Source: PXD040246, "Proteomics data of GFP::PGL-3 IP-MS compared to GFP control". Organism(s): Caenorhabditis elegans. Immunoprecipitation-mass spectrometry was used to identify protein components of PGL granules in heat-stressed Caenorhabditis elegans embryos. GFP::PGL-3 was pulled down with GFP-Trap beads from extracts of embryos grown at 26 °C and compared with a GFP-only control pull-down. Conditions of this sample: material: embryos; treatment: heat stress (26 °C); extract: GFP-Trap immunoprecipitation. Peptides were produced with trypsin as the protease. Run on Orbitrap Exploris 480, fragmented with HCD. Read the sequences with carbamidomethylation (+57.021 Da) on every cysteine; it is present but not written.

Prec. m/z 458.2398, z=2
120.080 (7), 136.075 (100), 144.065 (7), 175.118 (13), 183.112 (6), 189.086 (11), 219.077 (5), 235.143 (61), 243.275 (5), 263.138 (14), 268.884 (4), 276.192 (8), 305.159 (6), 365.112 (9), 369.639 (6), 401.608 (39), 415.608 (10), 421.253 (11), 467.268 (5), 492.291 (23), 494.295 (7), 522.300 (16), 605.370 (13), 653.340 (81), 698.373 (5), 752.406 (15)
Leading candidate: YVMSLFR, probability 0.98
Modified residues: none
Chemical formula: C43H66N10O10S
Precursor mass error: -3.7 ppm
Cleavages seen: 4 of 6
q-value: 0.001
Protein's organism: Caenorhabditis elegans
Neutral mass: 914.465 Da
Assignments:
* 175.118 = y1+ +R
* 522.300 = y4+ +SLF
* 653.340 = y5+ +M
* 752.406 = y6+ +V
* 263.138 = b2+ +YV
* 305.159 = y2-NH3+
* 235.143 = a2+
* 219.077 = internal-MS
* 120.080 = immonium F
* 136.075 = immonium Y